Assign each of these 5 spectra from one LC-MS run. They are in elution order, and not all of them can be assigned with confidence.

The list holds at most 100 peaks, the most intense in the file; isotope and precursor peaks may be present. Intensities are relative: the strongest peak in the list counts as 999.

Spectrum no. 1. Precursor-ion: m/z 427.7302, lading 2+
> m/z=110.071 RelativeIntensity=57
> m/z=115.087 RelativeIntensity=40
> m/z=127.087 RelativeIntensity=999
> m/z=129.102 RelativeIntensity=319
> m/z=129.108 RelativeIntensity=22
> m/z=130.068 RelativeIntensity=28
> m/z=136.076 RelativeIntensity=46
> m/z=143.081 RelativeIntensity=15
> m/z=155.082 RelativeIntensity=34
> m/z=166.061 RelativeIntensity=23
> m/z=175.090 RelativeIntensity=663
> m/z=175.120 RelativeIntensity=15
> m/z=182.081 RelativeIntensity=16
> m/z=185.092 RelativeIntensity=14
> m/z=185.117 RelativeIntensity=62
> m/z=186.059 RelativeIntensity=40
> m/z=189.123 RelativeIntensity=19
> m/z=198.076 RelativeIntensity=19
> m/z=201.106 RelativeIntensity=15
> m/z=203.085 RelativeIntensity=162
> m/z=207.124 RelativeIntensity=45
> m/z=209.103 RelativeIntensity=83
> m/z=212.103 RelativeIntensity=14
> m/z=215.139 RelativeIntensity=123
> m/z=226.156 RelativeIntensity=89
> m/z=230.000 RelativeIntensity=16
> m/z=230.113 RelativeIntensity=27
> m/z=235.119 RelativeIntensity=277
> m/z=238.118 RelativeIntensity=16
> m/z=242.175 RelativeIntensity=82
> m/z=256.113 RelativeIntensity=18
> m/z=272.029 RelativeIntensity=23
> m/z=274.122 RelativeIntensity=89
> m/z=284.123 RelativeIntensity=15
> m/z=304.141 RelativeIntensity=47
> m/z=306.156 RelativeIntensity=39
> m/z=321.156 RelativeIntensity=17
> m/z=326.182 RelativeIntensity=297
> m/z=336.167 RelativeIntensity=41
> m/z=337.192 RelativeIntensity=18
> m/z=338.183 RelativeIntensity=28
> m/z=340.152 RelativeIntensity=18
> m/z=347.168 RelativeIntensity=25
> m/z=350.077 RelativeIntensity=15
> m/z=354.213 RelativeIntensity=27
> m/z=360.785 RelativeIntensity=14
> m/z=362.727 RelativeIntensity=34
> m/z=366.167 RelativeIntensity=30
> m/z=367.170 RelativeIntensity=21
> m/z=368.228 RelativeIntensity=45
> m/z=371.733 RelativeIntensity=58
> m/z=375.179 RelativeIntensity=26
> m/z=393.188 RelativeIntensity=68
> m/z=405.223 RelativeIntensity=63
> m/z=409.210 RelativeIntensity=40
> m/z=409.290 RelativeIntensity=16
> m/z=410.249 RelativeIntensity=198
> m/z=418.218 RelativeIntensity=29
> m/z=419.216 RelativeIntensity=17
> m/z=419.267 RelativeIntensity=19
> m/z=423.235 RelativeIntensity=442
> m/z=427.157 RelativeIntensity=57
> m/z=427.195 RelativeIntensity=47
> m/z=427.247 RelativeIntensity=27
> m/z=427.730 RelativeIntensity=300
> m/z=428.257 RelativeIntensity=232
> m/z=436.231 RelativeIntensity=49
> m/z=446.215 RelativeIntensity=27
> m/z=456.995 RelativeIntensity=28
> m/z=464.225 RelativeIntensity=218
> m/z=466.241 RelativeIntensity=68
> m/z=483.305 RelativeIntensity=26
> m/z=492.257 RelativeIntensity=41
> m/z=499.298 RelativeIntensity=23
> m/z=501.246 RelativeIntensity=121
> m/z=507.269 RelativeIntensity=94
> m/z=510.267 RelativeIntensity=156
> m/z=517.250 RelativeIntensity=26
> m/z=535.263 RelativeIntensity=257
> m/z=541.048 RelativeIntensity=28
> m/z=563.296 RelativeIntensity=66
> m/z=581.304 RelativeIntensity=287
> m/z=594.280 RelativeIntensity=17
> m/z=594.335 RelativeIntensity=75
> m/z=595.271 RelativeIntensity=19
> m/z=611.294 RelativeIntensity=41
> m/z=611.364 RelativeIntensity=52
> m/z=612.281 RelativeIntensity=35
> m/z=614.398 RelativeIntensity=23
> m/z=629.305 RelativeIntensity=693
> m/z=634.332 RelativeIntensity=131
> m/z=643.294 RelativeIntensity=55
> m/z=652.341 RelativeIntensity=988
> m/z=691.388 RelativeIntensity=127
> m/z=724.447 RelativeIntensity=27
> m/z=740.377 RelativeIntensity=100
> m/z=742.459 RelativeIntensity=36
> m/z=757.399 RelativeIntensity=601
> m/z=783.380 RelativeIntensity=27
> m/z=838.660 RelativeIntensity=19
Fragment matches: nothing assigned
Shortlist: no reliable match
Precursor neutral mass: 853.446 Da
Some peaks fit a peptide that may have been co-isolated: AMAASPHAV [z=2] - y_2 189.12, b_2 203.09, b_3 274.12, y_3 326.18, y_4 423.24, y_5 510.27, y_6 581.30, y_7 652.34, y_8 783.38

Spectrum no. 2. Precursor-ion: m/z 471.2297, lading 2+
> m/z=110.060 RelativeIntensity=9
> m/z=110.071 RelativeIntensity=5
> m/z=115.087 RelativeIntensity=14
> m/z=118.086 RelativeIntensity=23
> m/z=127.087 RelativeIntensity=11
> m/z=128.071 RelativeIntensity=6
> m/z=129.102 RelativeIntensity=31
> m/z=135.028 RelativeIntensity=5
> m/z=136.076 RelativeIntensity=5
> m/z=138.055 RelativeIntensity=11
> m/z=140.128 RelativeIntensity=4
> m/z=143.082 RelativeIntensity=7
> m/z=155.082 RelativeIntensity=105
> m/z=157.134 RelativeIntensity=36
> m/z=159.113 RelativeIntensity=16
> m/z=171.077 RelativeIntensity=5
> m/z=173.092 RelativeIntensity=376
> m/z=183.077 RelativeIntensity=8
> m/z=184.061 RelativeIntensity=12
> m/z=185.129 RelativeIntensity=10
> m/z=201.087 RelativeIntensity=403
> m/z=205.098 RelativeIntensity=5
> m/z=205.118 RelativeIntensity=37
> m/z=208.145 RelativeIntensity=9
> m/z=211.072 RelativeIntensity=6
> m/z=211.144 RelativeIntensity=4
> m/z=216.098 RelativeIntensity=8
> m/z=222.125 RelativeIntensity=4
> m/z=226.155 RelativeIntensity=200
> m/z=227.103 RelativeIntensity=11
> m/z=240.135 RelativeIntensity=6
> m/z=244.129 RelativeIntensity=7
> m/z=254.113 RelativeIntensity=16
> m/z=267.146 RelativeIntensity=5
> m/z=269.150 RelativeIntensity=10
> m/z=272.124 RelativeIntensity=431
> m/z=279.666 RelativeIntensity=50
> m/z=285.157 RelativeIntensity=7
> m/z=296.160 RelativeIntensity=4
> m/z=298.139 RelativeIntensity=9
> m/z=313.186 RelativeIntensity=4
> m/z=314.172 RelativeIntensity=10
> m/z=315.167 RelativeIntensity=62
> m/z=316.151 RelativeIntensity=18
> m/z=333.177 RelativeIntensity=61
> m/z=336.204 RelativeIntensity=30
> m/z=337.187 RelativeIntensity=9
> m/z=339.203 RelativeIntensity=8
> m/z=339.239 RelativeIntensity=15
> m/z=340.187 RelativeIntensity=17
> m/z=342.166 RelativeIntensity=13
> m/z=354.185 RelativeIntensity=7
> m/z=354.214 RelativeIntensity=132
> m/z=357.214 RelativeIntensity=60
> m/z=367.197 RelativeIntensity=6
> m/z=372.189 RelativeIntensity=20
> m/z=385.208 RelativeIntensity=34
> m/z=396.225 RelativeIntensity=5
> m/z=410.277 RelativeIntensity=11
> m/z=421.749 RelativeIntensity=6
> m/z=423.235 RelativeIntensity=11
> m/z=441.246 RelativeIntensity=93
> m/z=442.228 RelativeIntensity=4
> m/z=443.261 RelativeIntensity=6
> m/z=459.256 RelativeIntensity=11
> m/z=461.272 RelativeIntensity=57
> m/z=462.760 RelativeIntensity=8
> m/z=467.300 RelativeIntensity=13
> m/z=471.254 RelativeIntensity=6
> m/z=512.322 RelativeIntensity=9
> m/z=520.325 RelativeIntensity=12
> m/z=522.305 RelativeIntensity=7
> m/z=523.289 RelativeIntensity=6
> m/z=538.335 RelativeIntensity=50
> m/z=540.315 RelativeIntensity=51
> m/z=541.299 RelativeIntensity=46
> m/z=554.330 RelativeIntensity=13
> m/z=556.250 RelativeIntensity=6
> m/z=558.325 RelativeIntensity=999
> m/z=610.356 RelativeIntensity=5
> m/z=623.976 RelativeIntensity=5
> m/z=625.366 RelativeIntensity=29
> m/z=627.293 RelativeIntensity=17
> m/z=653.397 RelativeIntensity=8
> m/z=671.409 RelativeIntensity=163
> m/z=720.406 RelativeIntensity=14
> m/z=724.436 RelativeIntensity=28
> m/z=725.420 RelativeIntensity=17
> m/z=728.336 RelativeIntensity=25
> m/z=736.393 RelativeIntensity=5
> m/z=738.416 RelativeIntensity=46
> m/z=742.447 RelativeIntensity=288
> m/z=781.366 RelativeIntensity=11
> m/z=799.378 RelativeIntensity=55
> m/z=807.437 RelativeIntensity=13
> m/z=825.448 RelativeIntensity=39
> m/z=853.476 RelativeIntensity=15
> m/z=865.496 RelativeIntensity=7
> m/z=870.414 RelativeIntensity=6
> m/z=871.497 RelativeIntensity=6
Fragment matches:
115.09	a_2
136.08	imm Y
143.08	b_2
315.17	b_4
556.25	y_4
627.29	y_5
728.34	y_6
781.37	y_7-18
799.38	y_7
870.41	y_8
Shortlist:
1) AAATARYSM	tentative
Precursor neutral mass: 940.445 Da
Probably mixed in: AEALPKQSV [z=2] - y_1 118.09, b_2 201.09, y_2 205.12, b_3 272.12, y_3 333.18, b_4 385.21, y_4 461.27, y_5 558.33, b_6 610.36, y_6 671.41, b_7 738.42, y_7 742.45, b_8 825.45

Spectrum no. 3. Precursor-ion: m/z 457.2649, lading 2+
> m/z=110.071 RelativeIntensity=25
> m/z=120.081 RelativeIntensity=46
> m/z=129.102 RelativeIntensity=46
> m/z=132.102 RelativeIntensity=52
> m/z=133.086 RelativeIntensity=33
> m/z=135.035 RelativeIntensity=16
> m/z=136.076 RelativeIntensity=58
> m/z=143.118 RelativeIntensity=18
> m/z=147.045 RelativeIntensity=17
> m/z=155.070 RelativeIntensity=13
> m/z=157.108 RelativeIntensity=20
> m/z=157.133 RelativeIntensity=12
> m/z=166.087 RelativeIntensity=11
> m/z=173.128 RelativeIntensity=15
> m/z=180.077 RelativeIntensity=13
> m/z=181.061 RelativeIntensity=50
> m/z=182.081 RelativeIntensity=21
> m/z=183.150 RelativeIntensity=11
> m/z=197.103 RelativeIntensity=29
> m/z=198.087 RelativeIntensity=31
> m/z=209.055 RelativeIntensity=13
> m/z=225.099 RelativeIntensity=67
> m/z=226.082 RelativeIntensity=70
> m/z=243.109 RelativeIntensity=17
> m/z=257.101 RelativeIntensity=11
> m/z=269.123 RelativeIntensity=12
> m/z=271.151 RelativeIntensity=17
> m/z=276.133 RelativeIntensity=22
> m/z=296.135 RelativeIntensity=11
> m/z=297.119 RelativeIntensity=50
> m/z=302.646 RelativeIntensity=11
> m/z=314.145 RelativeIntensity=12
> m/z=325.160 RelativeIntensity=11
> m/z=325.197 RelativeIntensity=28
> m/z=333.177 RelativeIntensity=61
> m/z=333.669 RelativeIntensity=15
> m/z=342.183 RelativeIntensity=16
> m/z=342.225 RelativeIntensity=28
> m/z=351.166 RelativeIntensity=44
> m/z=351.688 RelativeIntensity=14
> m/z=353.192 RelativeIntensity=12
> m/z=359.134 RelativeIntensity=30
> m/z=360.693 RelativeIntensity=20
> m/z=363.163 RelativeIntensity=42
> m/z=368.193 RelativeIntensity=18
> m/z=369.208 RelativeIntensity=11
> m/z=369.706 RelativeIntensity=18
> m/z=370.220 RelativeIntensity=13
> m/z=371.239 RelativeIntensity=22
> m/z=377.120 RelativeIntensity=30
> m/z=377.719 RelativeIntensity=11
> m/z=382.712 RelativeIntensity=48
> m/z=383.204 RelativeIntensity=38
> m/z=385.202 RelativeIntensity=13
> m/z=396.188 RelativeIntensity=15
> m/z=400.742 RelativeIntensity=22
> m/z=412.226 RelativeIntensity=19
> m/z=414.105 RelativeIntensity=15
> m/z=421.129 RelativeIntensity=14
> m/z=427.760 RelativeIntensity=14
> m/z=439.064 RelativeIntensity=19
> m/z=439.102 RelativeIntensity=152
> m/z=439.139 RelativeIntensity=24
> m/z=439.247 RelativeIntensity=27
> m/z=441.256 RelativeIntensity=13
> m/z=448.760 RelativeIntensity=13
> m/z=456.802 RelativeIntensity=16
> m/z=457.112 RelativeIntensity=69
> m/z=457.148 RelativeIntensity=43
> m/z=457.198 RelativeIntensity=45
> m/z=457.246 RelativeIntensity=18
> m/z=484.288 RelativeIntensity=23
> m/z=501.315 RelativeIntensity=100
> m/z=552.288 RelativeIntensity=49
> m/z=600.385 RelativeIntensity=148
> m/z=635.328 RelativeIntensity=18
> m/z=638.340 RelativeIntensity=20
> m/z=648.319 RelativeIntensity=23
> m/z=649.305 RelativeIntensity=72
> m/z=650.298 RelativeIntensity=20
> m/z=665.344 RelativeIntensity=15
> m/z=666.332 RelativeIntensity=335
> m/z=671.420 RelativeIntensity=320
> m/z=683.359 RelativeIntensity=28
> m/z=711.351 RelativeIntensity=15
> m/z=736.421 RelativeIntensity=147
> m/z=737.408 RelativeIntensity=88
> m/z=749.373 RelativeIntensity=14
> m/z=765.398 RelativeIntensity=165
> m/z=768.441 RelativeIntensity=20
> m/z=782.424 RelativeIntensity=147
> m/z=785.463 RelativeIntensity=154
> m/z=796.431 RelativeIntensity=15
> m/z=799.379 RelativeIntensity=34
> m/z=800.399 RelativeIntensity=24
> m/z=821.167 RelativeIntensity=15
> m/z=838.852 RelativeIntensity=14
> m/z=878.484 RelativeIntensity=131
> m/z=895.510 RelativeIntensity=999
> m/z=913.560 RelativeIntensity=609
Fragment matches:
132.10	y_1
225.10	b_2-18
226.08	b_2-17
243.11	b_2
296.14	b_3-18
297.12	b_3-17
314.15	b_3
333.18	b_6-18^2+
333.67	b_6-17^2+
342.18	b_6^2+
370.22	internal VRN
382.71	b_7-18^2+
383.20	b_7-17^2+
396.19	b_4-17
441.26	internal NAVR
484.29	y_4-17
501.32	y_4
552.29	b_5-17
600.39	y_5
665.34	b_6-18
666.33	b_6-17
671.42	y_6
683.36	b_6
765.40	b_7-17
768.44	y_7-17
782.42	b_7
785.46	y_7
Shortlist:
1) QNAVRNVL	firm
Modifications: none; Backbone bonds with an ion: 6 of 7; Protein: Cleavage and polyadenylation specificity factor subunit 1 (CPSF1, Q10570); Precursor neutral mass: 912.515 Da

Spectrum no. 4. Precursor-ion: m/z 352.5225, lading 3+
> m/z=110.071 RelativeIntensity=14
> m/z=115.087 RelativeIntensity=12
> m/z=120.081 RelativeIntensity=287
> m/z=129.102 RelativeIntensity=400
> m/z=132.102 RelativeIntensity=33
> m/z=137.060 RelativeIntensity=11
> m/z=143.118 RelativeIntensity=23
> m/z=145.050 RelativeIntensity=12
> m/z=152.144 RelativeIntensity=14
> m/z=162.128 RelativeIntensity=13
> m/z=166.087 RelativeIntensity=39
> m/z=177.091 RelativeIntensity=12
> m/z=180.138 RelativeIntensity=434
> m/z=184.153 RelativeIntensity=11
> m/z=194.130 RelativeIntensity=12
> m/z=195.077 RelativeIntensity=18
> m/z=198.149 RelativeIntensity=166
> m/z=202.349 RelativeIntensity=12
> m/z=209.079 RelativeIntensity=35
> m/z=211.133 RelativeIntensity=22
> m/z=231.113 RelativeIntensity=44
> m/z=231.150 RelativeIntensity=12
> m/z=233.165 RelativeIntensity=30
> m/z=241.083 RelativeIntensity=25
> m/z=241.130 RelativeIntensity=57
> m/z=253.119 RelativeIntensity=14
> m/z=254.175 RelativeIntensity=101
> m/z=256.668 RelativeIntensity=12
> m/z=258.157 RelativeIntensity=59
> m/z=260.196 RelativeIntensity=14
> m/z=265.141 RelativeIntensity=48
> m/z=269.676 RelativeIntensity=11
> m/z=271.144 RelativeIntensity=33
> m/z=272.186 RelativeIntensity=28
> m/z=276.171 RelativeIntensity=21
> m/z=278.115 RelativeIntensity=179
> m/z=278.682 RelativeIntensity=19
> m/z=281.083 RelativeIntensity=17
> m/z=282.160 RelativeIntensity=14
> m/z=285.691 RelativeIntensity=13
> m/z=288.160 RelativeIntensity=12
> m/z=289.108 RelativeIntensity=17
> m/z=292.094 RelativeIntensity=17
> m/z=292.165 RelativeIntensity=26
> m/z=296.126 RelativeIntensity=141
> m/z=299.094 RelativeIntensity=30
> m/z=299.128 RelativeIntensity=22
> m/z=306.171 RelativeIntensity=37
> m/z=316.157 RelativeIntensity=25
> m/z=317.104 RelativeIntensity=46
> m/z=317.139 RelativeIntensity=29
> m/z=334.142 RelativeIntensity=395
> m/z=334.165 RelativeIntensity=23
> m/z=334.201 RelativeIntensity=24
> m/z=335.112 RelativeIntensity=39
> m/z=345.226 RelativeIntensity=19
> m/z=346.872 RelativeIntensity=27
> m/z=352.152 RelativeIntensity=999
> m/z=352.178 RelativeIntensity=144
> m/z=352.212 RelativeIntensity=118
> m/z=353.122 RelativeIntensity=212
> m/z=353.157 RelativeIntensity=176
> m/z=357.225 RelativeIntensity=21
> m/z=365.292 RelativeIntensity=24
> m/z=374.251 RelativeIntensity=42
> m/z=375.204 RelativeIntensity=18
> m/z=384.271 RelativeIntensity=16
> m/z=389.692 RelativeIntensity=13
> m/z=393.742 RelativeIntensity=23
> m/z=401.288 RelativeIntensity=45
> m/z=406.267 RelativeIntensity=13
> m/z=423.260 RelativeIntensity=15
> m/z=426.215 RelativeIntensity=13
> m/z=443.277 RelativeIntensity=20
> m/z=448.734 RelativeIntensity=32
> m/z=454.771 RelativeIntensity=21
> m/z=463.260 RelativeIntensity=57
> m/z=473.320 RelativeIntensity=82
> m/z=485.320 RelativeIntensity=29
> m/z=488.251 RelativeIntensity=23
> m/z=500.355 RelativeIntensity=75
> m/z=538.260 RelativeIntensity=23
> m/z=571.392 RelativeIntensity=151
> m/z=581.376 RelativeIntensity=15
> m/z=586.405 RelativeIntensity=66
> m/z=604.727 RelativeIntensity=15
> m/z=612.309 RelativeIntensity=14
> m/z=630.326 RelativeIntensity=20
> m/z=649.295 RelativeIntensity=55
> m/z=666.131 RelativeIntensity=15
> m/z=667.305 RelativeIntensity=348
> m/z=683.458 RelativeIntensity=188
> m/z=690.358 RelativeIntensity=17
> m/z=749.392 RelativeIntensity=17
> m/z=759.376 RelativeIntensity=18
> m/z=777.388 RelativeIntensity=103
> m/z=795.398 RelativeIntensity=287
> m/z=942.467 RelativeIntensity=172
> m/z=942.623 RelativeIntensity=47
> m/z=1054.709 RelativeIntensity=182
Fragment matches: nothing assigned
Shortlist: no confident match
Precursor neutral mass: 1054.546 Da

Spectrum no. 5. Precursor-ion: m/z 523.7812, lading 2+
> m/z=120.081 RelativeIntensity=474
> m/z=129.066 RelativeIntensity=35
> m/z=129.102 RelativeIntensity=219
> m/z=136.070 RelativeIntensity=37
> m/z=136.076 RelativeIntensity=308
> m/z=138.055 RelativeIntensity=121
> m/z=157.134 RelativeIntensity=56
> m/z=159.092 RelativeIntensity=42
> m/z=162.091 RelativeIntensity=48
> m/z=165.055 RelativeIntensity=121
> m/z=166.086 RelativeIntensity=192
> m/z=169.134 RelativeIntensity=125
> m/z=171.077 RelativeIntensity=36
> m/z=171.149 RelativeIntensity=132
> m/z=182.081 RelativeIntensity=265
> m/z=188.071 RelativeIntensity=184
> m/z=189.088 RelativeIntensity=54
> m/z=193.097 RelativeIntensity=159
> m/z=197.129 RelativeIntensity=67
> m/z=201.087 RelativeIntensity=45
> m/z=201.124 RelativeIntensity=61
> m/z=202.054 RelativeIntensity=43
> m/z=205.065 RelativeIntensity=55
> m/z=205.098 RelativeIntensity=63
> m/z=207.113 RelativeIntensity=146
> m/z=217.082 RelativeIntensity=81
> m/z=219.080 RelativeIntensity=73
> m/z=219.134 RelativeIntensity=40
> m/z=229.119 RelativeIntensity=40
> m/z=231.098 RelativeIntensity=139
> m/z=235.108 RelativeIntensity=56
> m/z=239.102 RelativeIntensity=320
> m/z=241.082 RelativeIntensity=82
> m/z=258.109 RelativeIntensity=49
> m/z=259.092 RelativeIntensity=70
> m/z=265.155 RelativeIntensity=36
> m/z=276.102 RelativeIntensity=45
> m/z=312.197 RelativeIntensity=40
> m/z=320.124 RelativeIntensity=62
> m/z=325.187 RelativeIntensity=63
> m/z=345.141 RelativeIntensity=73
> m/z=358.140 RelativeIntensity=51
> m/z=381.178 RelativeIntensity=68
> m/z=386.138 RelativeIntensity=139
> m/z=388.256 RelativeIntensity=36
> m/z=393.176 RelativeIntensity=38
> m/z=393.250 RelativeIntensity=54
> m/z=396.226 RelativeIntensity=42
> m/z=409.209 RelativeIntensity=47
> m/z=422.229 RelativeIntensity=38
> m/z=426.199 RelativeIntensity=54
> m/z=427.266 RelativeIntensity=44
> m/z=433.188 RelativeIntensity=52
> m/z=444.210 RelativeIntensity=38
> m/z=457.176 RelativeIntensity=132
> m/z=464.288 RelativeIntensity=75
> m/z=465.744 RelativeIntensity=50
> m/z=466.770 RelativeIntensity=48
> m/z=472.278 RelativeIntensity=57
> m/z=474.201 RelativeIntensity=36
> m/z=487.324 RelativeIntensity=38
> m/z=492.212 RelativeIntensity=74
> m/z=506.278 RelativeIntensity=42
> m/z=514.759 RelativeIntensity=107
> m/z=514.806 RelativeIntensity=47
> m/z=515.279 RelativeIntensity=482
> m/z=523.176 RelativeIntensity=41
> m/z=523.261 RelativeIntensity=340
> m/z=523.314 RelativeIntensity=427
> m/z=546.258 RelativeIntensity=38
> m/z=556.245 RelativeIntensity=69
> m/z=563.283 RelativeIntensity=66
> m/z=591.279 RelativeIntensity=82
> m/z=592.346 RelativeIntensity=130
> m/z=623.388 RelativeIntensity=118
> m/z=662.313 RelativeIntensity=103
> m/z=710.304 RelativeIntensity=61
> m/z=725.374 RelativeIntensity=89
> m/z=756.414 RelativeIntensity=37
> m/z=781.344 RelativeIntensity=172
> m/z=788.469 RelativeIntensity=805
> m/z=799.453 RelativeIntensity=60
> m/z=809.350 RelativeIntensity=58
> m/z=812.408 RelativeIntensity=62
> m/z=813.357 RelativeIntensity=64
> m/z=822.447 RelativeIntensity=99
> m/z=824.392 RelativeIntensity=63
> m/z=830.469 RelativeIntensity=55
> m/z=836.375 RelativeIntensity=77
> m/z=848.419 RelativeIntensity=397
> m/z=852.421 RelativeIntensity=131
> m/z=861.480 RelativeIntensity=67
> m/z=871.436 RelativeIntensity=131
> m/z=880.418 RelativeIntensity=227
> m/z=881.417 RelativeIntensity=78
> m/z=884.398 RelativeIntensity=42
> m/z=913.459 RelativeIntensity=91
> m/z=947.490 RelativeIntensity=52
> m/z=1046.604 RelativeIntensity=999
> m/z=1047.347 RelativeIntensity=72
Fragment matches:
120.08	imm F
166.09	y_1
231.10	a_2
241.08	b_2-18
259.09	b_2
265.16	y_2
393.25	y_3
464.29	y_4
592.35	y_5
788.47	y_7
Shortlist:
1) EEPVQAKVF	good
Modifications: none; Backbone bonds with an ion: 6 of 8; Protein: Pericentriolar material 1 protein (PCM1, Q15154); Precursor neutral mass: 1045.548 Da
Probably mixed in: FSEQVAM(+15.99)GY [z=2] - y_1 182.08, b_2 235.11, y_2 239.10, y_3 386.14, y_4 457.18, b_4 492.21, y_5 556.25, b_5 591.28, b_6 662.31, b_7 809.35

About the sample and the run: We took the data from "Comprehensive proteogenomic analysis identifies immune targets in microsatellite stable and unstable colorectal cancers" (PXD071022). Origin (species): Homo sapiens. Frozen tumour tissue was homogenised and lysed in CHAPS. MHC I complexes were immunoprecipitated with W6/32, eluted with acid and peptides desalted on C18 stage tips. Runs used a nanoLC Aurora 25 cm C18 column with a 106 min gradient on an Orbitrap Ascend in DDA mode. No protease was used to prepare these peptides. Mass spectrometer: Orbitrap Ascend.